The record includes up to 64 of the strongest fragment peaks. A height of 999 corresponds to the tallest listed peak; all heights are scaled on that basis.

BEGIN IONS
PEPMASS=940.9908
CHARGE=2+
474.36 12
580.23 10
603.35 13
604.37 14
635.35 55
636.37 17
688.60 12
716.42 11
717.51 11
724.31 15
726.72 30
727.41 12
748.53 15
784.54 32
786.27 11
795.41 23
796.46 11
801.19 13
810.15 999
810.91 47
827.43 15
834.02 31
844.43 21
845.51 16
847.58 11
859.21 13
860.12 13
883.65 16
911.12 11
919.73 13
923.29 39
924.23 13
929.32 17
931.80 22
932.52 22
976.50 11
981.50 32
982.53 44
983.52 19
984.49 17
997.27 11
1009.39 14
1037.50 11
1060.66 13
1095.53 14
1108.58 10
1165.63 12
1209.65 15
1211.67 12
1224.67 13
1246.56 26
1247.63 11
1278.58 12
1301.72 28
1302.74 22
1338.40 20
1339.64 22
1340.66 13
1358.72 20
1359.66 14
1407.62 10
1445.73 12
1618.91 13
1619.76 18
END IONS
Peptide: YVPYGPVEEVLPYLSR
Confidence in the match: 99%
Competing matches: none found
Mods: none; Chemical formula: C90H133N19O25; Theoretical neutral mass: 1879.9720 Da; Mass error: -2.6 ppm; Explained intensity: 54%; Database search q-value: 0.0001; Precursor neutral mass: 1879.967 Da
Ions assigned: 810.15 y14++ | 635.35 y5 | 1301.72 y11 | 1246.56 b11 | 1302.74 y11 iso1 | 636.37 y5 iso1 | 1247.63 b11 iso1

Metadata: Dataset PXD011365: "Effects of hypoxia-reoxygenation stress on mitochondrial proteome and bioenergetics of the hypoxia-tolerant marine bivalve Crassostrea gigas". The sample is from Magallana gigas. Sample details: material: gill mitochondria; extract: phosphoprotein-enriched mitochondrial proteins. Cleaved with trypsin. Fragments were measured at unit resolution, so match them within 0.5 m/z.